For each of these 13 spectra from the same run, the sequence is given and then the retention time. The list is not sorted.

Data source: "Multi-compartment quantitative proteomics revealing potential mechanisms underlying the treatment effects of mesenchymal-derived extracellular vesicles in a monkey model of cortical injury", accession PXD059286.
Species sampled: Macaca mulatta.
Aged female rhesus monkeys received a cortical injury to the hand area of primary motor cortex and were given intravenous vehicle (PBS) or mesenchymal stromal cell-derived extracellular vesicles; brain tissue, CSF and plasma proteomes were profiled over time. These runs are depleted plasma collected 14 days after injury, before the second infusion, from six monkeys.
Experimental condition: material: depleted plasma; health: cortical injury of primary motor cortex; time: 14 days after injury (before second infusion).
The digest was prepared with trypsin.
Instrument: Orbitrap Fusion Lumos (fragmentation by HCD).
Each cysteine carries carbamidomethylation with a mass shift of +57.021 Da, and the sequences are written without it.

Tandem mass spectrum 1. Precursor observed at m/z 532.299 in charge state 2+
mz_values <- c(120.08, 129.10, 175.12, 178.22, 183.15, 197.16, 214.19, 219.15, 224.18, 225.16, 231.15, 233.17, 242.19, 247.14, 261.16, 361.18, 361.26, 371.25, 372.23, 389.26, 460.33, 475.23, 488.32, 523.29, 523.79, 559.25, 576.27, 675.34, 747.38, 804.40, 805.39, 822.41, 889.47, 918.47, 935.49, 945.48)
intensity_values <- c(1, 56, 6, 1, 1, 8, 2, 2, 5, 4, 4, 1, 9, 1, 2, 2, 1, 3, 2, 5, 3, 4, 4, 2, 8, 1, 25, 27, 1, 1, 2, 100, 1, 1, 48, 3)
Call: KLFVTNGER
Reliability: 99%
What each peak is:
- Imm-F, 120.08
- y1, 175.12
- a2, 214.19
- int. FV-CO, 219.15
- b2-H2O, 224.18
- b2-NH3, 225.16
- int. LF-CO, 233.17
- b2, 242.19
- int. FV, 247.14
- int. LF, 261.16
- y3, 361.18
- a3, 361.26
- b3-H2O, 371.25
- b3-NH3, 372.23
- b3, 389.26
- a4, 460.33
- y4, 475.23
- b4, 488.32
- prec-H2O²⁺, 523.29
- prec-NH3²⁺, 523.79
- y5-NH3, 559.25
- y5, 576.27
- y6, 675.34
- y7-H2O, 804.40
- y7-NH3, 805.39
- y7, 822.41
- b8, 889.47
- y8-NH3, 918.47
- y8, 935.49
Recorded at 29.9 min

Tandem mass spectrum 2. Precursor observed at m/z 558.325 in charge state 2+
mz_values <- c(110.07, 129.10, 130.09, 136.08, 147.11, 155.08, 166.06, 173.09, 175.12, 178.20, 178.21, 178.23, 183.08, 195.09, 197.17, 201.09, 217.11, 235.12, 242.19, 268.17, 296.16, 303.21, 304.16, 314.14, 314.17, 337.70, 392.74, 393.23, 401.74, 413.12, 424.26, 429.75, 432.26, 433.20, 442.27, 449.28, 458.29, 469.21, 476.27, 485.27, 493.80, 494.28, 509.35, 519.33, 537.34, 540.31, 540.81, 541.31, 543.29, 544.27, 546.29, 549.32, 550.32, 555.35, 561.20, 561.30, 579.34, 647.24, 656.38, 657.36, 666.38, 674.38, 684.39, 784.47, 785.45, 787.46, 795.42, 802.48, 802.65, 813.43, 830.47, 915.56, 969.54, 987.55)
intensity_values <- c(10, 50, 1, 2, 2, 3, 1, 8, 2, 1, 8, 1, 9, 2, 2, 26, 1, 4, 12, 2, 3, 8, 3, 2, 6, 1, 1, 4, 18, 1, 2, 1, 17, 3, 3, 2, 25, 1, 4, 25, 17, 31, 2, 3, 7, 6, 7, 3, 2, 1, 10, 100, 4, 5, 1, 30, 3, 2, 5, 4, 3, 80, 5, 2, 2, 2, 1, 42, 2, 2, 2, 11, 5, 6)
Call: EALKLEERK
Reliability: 99%
What each peak is:
- y1-H2O, 129.10
- y1-NH3, 130.09
- y1, 147.11
- a2, 173.09
- b2-H2O, 183.08
- b2, 201.09
- int. LK, 242.19
- b3-H2O, 296.16
- y2, 303.21
- b3, 314.17
- y5²⁺, 337.70
- y6-H2O²⁺, 392.74
- y6-NH3²⁺, 393.23
- y6²⁺, 401.74
- b4-H2O, 424.26
- y3, 432.26
- b4, 442.27
- y7-H2O²⁺, 449.28
- y7²⁺, 458.29
- b8-H2O²⁺, 476.27
- b8²⁺, 485.27
- y8²⁺, 493.80
- b5-H2O, 537.34
- y4-H2O, 543.29
- y4-NH3, 544.27
- prec-H2O²⁺, 549.32
- b5, 555.35
- y4, 561.30
- y5-H2O, 656.38
- y5-NH3, 657.36
- b6-H2O, 666.38
- y5, 674.38
- b6, 684.39
- y6-H2O, 784.47
- y6-NH3, 785.45
- b7-H2O, 795.42
- y6, 802.48
- b7, 813.43
- y7, 915.56
- b8, 969.54
Recorded at 25.1 min

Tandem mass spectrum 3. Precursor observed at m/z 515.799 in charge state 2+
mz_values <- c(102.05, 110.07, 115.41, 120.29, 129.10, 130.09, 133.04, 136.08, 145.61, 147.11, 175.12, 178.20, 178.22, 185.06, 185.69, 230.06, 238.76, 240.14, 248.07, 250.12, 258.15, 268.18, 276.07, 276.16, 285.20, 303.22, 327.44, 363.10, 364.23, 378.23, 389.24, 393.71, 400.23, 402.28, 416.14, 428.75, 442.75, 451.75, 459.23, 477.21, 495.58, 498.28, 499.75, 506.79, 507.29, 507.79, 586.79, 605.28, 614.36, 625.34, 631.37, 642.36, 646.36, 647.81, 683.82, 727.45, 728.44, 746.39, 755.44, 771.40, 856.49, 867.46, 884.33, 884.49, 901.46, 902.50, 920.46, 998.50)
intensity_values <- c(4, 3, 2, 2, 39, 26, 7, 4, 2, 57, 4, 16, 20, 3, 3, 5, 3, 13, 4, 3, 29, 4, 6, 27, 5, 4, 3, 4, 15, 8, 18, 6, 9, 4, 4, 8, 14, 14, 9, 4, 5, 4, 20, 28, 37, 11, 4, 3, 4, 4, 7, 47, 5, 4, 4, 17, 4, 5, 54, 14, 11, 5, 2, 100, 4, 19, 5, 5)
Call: KRDLEIEK
Reliability: 99%
What each peak is:
- Imm-E, 102.05
- y1-H2O, 129.10
- y1-NH3, 130.09
- y1, 147.11
- y2-H2O, 258.15
- b2-NH3, 268.18
- y2, 276.16
- b2, 285.20
- b6²⁺, 378.23
- y3, 389.24
- b3, 400.23
- b7²⁺, 442.75
- y7²⁺, 451.75
- prec-H2O²⁺, 506.79
- prec-NH3²⁺, 507.29
- y5, 631.37
- b5, 642.36
- a6, 727.45
- y6, 746.39
- b6, 755.44
- a7, 856.49
- b7-NH3, 867.46
- b7, 884.49
- y7, 902.50
Recorded at 24.0 min

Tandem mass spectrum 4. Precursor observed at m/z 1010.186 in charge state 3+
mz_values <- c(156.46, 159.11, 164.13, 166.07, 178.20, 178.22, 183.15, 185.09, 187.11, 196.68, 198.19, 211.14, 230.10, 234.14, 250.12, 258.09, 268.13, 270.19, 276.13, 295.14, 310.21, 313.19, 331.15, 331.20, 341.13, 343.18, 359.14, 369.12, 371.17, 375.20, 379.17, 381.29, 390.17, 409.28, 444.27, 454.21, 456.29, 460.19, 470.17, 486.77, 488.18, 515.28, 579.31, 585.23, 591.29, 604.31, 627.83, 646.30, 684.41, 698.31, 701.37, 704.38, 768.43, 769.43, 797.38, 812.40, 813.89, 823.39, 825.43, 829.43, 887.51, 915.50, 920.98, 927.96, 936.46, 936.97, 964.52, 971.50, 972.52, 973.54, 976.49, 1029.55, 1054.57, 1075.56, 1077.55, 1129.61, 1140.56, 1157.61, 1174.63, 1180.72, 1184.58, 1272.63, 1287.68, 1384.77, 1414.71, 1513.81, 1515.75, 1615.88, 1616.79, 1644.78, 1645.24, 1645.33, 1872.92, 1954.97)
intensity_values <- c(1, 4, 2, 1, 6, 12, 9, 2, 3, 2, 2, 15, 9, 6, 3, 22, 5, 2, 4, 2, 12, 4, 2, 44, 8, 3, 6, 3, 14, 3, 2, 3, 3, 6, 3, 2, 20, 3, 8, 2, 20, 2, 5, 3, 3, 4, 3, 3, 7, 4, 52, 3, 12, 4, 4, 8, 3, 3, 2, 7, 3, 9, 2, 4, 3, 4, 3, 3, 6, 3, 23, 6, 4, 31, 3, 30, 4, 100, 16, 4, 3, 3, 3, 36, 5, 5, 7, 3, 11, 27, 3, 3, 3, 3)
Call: SVLRPSQFGGQPCTEPLVVFQPCIPSK
Reliability: 99%
What each peak is:
- a2, 159.11
- int. PL-CO, 183.15
- int. PS, 185.09
- b2, 187.11
- int. PL, 211.14
- int. PC-CO, 230.10
- y2, 234.14
- int. PC, 258.09
- int. LR, 270.19
- int. QF, 276.13
- int. PLV, 310.21
- y3-H2O, 313.19
- y3, 331.20
- int. PCT-H2O, 341.13
- int. PCT, 359.14
- int. PCI, 371.17
- int. PLVV, 409.28
- y4, 444.27
- b4, 456.29
- b9²⁺, 486.77
- int. PCTE, 488.18
- b10²⁺, 515.28
- b11²⁺, 579.31
- int. PCTEP, 585.23
- y5, 604.31
- b12²⁺, 627.83
- int. PLVVFQ, 684.41
- int. PCTEPL, 698.31
- y6, 701.37
- b7, 768.43
- y7-NH3, 812.40
- b15-H2O²⁺, 813.89
- y7, 829.43
- a8, 887.51
- b8, 915.50
- b17²⁺, 927.96
- y16²⁺, 936.46
- b9, 972.52
- y8, 976.49
- b10, 1029.55
- y9, 1075.56
- a11, 1129.61
- b11, 1157.61
- y10, 1174.63
- y12, 1384.77
- b13, 1414.71
- y13, 1513.81
- b14, 1515.75
- a15, 1616.79
- b15, 1644.78
Recorded at 118.2 min

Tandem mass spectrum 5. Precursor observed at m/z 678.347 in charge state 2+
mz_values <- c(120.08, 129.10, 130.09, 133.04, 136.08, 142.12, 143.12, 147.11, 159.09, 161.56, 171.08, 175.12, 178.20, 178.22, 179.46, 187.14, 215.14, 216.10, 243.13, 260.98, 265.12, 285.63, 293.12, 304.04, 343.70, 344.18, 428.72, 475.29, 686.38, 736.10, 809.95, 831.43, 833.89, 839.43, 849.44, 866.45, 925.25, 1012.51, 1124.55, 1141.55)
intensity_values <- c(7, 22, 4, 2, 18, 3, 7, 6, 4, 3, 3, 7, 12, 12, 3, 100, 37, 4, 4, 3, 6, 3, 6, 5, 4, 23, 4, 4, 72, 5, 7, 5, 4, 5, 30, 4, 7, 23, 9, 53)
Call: TIEYYPNGGLTK
Reliability: 99%
What each peak is:
- y1-H2O, 129.10
- y1-NH3, 130.09
- Imm-Y, 136.08
- y1, 147.11
- a2, 187.14
- b2, 215.14
- int. IE, 243.13
- int. EY-CO, 265.12
- int. EY, 293.12
- y7²⁺, 343.70
- b3, 344.18
- y5, 475.29
- y7, 686.38
- y8-H2O, 831.43
- y8, 849.44
- y9, 1012.51
- y10, 1141.55
Recorded at 58.8 min

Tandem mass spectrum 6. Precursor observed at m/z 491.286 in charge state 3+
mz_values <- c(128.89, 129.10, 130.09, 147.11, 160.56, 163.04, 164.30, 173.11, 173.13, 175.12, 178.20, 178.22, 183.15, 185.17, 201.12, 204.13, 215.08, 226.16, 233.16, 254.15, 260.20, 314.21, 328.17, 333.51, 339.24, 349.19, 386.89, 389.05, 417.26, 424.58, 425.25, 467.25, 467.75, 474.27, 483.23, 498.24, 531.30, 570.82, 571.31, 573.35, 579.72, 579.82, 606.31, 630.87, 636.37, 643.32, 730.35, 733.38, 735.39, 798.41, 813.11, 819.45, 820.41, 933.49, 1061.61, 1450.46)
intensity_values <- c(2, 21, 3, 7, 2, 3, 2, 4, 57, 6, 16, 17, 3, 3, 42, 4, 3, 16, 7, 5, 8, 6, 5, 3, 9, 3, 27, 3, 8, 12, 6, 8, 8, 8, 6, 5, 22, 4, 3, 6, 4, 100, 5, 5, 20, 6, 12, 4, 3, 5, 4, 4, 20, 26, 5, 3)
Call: SLLPKLSCGVKNR
Reliability: 99%
What each peak is:
- a2, 173.13
- y1, 175.12
- b2, 201.12
- int. PK, 226.16
- b3, 314.21
- int. LPK, 339.24
- y10³⁺, 386.89
- y3, 417.26
- y11³⁺, 424.58
- y8²⁺, 467.25
- y8²⁺ isotope, 467.75
- y9²⁺, 531.30
- y10-H2O²⁺, 570.82
- y10-NH3²⁺, 571.31
- y5, 573.35
- y10²⁺, 579.82
- y11²⁺, 636.37
- y6, 733.38
- y7, 820.41
- y8, 933.49
Recorded at 44.0 min

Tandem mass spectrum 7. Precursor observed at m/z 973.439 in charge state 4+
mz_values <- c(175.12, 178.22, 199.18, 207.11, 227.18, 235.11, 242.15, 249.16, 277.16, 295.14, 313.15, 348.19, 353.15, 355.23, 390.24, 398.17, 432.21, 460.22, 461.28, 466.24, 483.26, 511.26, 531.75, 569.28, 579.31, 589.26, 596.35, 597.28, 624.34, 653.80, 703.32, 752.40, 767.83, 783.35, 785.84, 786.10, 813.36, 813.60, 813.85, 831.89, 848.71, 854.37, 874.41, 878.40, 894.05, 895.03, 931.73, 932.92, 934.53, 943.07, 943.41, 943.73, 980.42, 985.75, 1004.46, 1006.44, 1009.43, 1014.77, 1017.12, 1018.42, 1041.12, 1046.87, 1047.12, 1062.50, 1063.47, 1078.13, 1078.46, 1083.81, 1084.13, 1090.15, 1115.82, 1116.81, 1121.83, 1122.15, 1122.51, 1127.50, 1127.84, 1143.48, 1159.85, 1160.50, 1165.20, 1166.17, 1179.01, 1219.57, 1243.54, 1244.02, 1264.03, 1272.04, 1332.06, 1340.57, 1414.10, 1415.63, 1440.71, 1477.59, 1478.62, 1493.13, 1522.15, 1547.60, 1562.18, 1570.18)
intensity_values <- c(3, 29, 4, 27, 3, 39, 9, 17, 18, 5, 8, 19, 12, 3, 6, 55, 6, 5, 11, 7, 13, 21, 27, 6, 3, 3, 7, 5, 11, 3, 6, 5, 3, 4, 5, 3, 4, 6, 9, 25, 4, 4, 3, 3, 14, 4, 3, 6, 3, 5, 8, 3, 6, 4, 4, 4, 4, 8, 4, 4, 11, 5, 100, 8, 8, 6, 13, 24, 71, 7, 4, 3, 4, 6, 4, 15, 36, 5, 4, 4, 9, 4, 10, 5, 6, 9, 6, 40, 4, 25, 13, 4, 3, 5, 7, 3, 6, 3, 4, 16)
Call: YAYLLQPSQFHGEACNFSDKEVEDCVTNRPCR
Reliability: 99%
What each peak is:
- y1, 175.12
- int. LL-CO, 199.18
- a2, 207.11
- int. LL, 227.18
- b2, 235.11
- int. LQ, 242.15
- int. YL-CO, 249.16
- int. YL, 277.16
- int. QPS-H2O, 295.14
- int. QPS, 313.15
- int. AYL, 348.19
- int. LLQ, 355.23
- int. YLL, 390.24
- b3, 398.17
- y3, 432.21
- int. AYLL, 461.28
- a4, 483.26
- b4, 511.26
- y8²⁺, 531.75
- y9²⁺, 589.26
- a5, 596.35
- int. PSQFH, 597.28
- b5, 624.34
- y10²⁺, 653.80
- y11²⁺, 703.32
- b6, 752.40
- y12²⁺, 767.83
- y13²⁺, 831.89
- b15-H2O²⁺, 874.41
- y22³⁺, 894.05
- y15²⁺, 932.92
- y23³⁺, 943.07
- y24³⁺, 985.75
- y16²⁺, 1006.44
- y25³⁺, 1014.77
- y26³⁺, 1047.12
- y8, 1062.50
- y17²⁺, 1063.47
- y28³⁺, 1127.50
- y28³⁺ isotope, 1127.84
- y18²⁺, 1143.48
- y9-NH3, 1160.50
- y29³⁺, 1165.20
- y19²⁺, 1179.01
- y30³⁺, 1219.57
- b21²⁺, 1243.54
- y21²⁺, 1272.04
- y22-NH3²⁺, 1332.06
- y22²⁺, 1340.57
- y23²⁺, 1414.10
- y26²⁺, 1570.18
Recorded at 81.7 min

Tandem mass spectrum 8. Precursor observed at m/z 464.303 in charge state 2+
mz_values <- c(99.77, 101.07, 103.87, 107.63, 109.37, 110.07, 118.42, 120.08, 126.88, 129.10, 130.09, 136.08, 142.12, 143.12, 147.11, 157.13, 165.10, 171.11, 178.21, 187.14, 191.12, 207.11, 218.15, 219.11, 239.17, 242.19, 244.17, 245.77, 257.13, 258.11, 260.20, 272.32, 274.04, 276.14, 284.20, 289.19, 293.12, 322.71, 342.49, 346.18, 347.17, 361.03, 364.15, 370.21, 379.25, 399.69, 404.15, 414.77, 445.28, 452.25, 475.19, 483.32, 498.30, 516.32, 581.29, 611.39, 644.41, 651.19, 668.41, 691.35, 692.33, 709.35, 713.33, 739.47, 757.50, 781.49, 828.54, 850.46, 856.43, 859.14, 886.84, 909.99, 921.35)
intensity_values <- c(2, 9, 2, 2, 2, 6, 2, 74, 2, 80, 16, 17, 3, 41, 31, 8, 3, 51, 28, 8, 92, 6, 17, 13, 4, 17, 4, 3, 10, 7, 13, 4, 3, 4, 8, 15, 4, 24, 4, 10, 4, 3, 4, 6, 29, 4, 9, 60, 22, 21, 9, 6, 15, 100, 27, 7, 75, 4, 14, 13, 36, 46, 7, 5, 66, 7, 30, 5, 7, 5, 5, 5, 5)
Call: VALKAGQLK
Reliability: 99%
What each peak is:
- Imm-Q, 101.07
- y1-H2O, 129.10
- y1-NH3, 130.09
- a2, 143.12
- y1, 147.11
- b2, 171.11
- y2-H2O, 242.19
- int. AGQ, 257.13
- y2, 260.20
- b3, 284.20
- y6²⁺, 322.71
- int. AGQL, 370.21
- y7²⁺, 379.25
- y8²⁺, 414.77
- y4, 445.28
- y5, 516.32
- y6, 644.41
- b7, 668.41
- y7, 757.50
- b8, 781.49
- y8, 828.54
Likely interfering peptide: AFQEYAAK/2 at m/z 464.23, with y2 218.15, b2 219.11, y3 289.19, y4 452.25, y5 581.29, y6 709.35, y7 856.43
Recorded at 29.1 min

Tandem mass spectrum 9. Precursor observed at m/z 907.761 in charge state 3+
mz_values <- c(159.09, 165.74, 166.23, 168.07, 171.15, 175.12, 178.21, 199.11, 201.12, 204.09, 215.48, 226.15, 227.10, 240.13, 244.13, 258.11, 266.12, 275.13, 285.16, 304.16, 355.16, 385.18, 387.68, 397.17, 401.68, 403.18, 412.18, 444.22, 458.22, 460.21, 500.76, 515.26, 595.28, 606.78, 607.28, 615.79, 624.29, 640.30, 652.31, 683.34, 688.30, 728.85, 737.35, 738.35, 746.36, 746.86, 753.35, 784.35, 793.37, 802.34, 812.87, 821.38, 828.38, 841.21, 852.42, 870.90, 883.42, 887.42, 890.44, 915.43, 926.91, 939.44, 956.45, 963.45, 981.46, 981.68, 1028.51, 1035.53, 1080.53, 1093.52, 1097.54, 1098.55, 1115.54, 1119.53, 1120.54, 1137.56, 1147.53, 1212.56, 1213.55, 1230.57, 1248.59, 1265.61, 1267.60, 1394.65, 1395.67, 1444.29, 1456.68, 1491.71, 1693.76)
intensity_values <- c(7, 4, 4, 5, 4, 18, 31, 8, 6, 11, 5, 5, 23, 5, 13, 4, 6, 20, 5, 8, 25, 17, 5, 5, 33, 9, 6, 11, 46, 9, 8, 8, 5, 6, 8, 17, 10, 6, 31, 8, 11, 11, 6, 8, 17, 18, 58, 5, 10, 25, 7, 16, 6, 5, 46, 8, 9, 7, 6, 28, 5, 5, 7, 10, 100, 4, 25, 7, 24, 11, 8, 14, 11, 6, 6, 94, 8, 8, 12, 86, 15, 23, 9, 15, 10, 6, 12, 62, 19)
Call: HHQGPMNLLSDPEQGVEVTGQYER
Reliability: 99%
What each peak is:
- y1, 175.12
- int. PE-CO, 199.11
- int. LS, 201.12
- int. PE, 227.10
- int. EQ, 258.11
- int. HQ, 266.12
- b2, 275.13
- int. QGV, 285.16
- y2, 304.16
- int. PEQ, 355.16
- b3-H2O, 385.18
- b7²⁺, 401.68
- b3, 403.18
- int. PEQG, 412.18
- b8²⁺, 458.22
- b4, 460.21
- y4, 595.28
- b11-H2O²⁺, 606.78
- b11-NH3²⁺, 607.28
- b11²⁺, 615.79
- int. PEQGVE, 640.30
- y5, 652.31
- b6, 688.30
- b13²⁺, 728.85
- y13-H2O²⁺, 737.35
- y13²⁺, 746.36
- y13²⁺ isotope, 746.86
- y6, 753.35
- b14-NH3²⁺, 784.35
- b7, 802.34
- b15-NH3²⁺, 812.87
- b15²⁺, 821.38
- y7, 852.42
- b16²⁺, 870.90
- b8, 915.43
- b17-NH3²⁺, 926.91
- y8-H2O, 963.45
- y8, 981.46
- b9, 1028.51
- y9, 1080.53
- b10-H2O, 1097.54
- b10, 1115.54
- y10-NH3, 1120.54
- y10, 1137.56
- b11-H2O, 1212.56
- b11-NH3, 1213.55
- b11, 1230.57
- y11-NH3, 1248.59
- y11, 1265.61
- y12, 1394.65
- b13, 1456.68
- y13, 1491.71
- y15, 1693.76
Recorded at 76.9 min

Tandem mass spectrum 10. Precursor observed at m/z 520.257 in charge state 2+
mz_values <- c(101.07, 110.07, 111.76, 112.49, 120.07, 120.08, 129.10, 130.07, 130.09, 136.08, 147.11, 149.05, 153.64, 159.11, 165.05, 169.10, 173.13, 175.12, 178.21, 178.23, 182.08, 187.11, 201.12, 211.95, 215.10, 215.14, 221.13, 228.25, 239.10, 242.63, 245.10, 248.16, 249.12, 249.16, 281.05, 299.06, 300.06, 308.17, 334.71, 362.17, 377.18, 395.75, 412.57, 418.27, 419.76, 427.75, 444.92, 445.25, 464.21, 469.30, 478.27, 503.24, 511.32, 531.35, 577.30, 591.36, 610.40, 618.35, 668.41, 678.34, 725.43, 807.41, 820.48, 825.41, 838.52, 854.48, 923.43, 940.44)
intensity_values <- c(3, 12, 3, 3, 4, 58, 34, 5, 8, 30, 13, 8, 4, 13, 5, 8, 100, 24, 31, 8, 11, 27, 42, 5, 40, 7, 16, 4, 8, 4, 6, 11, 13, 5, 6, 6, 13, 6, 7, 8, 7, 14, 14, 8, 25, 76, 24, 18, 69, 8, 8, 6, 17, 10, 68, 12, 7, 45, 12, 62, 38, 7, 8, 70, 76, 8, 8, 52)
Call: VDFTLSSDR
Reliability: 99%
What each peak is:
- Imm-F, 120.08
- y1, 175.12
- a2, 187.11
- b2, 215.10
- b3, 362.17
- y3, 377.18
- y4, 464.21
- y5, 577.30
- y6, 678.34
- y7-H2O, 807.41
- y7, 825.41
- y8, 940.44
Likely interfering peptide: TVLGHLGITK/2 at m/z 519.82, with y1 147.11, b2 201.12, y2 248.16, y4 418.27, y5 531.35, y6 668.41, y7 725.43, y8 838.52
Recorded at 56.2 min

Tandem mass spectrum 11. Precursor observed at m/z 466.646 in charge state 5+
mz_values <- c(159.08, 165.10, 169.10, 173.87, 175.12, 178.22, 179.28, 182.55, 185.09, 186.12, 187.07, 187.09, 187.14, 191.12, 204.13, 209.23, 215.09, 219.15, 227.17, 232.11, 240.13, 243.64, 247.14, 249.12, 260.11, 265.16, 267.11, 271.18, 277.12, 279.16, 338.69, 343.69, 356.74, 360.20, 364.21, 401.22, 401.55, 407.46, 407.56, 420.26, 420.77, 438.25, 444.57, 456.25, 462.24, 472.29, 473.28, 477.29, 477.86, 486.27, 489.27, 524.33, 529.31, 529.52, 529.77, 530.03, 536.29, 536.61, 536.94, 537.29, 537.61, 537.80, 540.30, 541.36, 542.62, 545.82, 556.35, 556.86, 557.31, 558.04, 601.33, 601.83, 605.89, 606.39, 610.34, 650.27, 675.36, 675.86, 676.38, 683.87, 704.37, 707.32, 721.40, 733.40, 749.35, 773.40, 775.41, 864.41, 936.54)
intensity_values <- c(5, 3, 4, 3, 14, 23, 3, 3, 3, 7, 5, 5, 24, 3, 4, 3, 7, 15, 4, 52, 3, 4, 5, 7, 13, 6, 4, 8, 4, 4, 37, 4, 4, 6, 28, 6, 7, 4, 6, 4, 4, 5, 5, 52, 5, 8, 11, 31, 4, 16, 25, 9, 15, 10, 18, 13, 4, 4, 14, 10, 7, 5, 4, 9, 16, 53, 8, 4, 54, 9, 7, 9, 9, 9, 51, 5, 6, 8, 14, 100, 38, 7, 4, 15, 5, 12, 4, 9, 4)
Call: TIRDAFCVFEHNQGLPLRR
Reliability: 99%
What each peak is:
- int. DA-CO, 159.08
- y1, 175.12
- b3²⁺, 186.12
- int. DA, 187.07
- a2, 187.14
- int. VF-CO, 219.15
- int. CV-CO, 232.11
- b4²⁺, 243.64
- int. VF, 247.14
- int. FE-CO, 249.12
- int. CV, 260.11
- int. EH, 267.11
- y4²⁺, 271.18
- int. FE, 277.12
- b5²⁺, 279.16
- b6-H2O²⁺, 343.69
- y9³⁺, 364.21
- y7²⁺, 420.26
- y11³⁺, 456.25
- y8²⁺, 477.29
- b4, 486.27
- y12³⁺, 489.27
- y4-NH3, 524.33
- a5, 529.31
- y4, 541.36
- y13³⁺, 542.62
- y9²⁺, 545.82
- b5, 557.31
- y10-H2O²⁺, 601.33
- y10-H2O²⁺ isotope, 601.83
- y10²⁺, 610.34
- y11-NH3²⁺, 675.36
- y11-NH3²⁺ isotope, 675.86
- a6, 676.38
- y11²⁺, 683.87
- b6, 704.37
- y12²⁺, 733.40
- b7, 864.41
- y8-NH3, 936.54
Recorded at 83.7 min

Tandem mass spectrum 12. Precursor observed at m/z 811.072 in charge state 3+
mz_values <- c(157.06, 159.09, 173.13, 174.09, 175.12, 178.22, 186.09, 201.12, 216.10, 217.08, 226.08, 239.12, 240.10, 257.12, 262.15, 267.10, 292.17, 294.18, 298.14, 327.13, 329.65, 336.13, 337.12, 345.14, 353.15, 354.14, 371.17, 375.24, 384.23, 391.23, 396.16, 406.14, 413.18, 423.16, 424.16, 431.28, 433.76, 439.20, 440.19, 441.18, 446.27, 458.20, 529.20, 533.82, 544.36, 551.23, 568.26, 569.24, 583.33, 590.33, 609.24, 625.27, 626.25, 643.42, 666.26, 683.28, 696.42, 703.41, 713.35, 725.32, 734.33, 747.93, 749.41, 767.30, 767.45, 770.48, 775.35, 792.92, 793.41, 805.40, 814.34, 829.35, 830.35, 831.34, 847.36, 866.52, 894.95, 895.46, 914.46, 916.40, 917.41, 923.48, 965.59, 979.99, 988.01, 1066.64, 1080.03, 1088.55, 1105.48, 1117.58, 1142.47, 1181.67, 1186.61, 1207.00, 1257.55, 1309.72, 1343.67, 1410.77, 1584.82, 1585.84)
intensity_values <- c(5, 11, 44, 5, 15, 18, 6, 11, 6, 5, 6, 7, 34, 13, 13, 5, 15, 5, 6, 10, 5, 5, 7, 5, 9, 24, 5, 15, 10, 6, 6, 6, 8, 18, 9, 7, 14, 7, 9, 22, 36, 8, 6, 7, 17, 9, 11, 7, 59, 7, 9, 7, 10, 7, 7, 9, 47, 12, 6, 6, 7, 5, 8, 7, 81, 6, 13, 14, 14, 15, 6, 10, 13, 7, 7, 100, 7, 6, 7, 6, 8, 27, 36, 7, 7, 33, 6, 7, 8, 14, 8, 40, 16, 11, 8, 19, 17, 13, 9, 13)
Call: QQNSQGGFSSTQDTVVALHALSR
Reliability: 99%
What each peak is:
- int. TV-CO, 173.13
- y1, 175.12
- int. QG, 186.09
- int. TV, 201.12
- int. SQ, 216.10
- int. DT, 217.08
- b2-H2O, 239.12
- b2-NH3, 240.10
- b2, 257.12
- y2, 262.15
- y5²⁺, 292.17
- int. TQD-H2O, 327.13
- int. TQD, 345.14
- b3-H2O, 353.15
- b3-NH3, 354.14
- b3, 371.17
- y3, 375.24
- y7²⁺, 384.23
- y8²⁺, 433.76
- b4-H2O, 440.19
- b4-NH3, 441.18
- y4, 446.27
- b4, 458.20
- y10²⁺, 533.82
- b5-H2O, 568.26
- y5, 583.33
- b6-H2O, 625.27
- b6-NH3, 626.25
- y6, 696.42
- y14²⁺, 749.41
- y7, 767.45
- y15²⁺, 792.92
- prec-NH3³⁺, 805.40
- b8-H2O, 829.35
- b8-NH3, 830.35
- b8, 847.36
- y8, 866.52
- y18-H2O²⁺, 914.46
- b9-H2O, 916.40
- y18²⁺, 923.48
- y9, 965.59
- y10, 1066.64
- y11, 1181.67
- y12, 1309.72
- y13, 1410.77
- y15, 1584.82
- y15 isotope, 1585.84
Recorded at 80.5 min

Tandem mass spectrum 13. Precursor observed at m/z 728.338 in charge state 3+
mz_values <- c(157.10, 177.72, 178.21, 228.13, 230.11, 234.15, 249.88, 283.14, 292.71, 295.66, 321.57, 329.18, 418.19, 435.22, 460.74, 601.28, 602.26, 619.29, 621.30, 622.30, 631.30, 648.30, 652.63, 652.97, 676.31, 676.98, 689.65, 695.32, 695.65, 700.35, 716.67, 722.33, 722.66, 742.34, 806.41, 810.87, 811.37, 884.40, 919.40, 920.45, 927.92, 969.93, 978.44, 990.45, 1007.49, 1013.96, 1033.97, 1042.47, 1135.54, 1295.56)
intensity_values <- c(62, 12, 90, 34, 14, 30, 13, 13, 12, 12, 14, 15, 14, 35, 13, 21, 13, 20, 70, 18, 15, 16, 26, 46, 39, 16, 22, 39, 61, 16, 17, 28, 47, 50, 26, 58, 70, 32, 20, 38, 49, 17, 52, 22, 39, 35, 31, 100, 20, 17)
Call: VGATSFHSTCQSNGKWSNSK
Reliability: 99%
What each peak is:
- b2, 157.10
- b3, 228.13
- int. GAT, 230.11
- y2, 234.15
- b4, 329.18
- y4-NH3, 418.19
- y4, 435.22
- y8²⁺, 460.74
- y5, 621.30
- y11²⁺, 648.30
- y17³⁺, 652.63
- y17³⁺ isotope, 652.97
- y18³⁺, 676.31
- y19³⁺, 695.32
- y19³⁺ isotope, 695.65
- b7, 700.35
- prec-H2O³⁺, 722.33
- prec-NH3³⁺, 722.66
- y13²⁺, 742.34
- y7, 806.41
- y14²⁺, 810.87
- y14²⁺ isotope, 811.37
- y15²⁺, 884.40
- y16-NH3²⁺, 919.40
- y8, 920.45
- y16²⁺, 927.92
- y17-NH3²⁺, 969.93
- y17²⁺, 978.44
- y9-NH3, 990.45
- y9, 1007.49
- y18²⁺, 1013.96
- y19-NH3²⁺, 1033.97
- y19²⁺, 1042.47
- y10, 1135.54
- y11, 1295.56
Recorded at 27.4 min